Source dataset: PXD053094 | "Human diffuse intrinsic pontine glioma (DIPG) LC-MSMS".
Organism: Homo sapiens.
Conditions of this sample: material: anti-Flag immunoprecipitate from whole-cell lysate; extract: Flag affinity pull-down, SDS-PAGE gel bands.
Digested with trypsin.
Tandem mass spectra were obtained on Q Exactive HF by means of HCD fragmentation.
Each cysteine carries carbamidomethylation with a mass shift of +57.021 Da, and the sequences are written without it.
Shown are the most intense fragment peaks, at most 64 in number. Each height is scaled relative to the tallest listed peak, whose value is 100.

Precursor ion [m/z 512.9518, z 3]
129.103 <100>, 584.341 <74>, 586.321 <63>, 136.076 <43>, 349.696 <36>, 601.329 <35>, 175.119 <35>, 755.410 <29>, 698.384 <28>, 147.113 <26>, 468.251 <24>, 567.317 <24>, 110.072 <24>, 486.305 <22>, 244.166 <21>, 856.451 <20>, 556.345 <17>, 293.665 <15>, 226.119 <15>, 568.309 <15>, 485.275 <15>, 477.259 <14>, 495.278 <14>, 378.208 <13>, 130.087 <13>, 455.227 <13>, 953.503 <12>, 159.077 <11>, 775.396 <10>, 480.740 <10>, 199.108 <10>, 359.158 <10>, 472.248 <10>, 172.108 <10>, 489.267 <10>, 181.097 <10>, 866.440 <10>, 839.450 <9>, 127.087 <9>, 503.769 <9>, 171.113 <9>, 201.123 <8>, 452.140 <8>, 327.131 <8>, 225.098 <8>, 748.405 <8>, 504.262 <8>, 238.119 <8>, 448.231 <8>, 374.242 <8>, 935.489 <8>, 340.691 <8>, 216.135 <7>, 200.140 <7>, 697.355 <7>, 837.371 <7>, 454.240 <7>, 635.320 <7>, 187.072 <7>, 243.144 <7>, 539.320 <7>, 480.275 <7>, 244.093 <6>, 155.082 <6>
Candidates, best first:
* KQDLVPGTGYRFR 90%
Modifications: none; Chemical formula: C69H109N21O19; Precursor mass error: +8.3 ppm; Species: Homo sapiens; Neutral mass: 1535.834 Da
Matched peaks: imm. Y (136.076) | y1 (175.119) | b4^2+ (243.144) | y5^2+ (349.696) | b4-NH3 (468.251) | y8^2+ (477.259) | b4 (485.275) | b5-NH3 (567.317) | b5 (584.341) | y5 (698.384) | b8 (839.450) | y7 (856.451) | y8-H2O (935.489) | y8 (953.503)